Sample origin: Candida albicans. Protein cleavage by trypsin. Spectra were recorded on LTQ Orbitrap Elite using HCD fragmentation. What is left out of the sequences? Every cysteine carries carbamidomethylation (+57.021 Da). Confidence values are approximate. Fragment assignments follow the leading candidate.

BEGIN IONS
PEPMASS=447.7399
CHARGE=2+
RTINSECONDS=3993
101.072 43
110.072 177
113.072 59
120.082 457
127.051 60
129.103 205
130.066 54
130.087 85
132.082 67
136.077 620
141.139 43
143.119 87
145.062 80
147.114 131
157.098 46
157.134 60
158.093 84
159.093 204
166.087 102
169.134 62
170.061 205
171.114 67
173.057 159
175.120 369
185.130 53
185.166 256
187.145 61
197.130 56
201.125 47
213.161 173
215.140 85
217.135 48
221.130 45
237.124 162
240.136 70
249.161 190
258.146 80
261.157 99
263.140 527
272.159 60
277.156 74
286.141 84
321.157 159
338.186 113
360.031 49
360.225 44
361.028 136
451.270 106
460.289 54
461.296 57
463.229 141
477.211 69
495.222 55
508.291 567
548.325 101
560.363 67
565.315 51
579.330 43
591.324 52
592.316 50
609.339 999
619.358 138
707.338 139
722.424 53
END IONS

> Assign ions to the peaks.
- 136.077: imm(Y)
- 145.062: a2
- 158.093: y1-NH3
- 173.057: b2
- 175.120: y1
- 258.146: a3
- 286.141: b3
- 321.157: y2-NH3
- 338.186: y2
- 451.270: y3
- 508.291: y4
- 591.324: y5-H2O
- 592.316: y5-NH3
- 609.339: y5
- 722.424: y6

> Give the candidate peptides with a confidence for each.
{"DGLTGLYR": "very high, 99%"}